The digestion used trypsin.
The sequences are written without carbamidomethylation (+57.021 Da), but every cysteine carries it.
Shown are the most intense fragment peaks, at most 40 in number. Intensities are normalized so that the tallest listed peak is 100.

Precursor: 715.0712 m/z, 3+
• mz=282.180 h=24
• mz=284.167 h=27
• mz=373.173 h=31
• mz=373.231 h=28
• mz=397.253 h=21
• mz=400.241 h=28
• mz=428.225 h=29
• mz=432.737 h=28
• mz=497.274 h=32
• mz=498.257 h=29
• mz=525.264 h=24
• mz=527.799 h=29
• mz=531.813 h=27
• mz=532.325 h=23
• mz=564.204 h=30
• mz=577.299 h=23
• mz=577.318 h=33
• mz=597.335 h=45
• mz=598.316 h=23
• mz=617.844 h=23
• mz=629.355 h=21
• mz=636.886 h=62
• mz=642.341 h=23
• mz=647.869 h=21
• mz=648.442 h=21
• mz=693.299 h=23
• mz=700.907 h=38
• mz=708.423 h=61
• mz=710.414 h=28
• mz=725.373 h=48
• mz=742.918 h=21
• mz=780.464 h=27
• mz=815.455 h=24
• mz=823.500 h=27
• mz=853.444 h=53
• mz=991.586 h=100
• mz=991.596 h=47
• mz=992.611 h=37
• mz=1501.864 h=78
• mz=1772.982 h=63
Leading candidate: SLGIGDVTQPLAPAIIEALHK
Match confidence: very strong, 99%
Matched intensity: 49% | Cleavages seen: 12 of 20 | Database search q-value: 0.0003 | Cleavage: one end was not made by the enzyme
Explained peaks:
- 282.180: int(PLA)
- 284.167: y2
- 397.253: y3
- 525.264: b6-H2O
- 531.813: y10++
- 597.335: y5
- 629.355: y18+++
- 636.886: y12++
- 642.341: b7
- 700.907: y13++
- 710.414: y6
- 725.373: b8-H2O
- 742.918: y14-NH3++
- 823.500: y7
- 853.444: b9-H2O
- 991.596: y9
- 1501.864: y14
- 1772.982: y17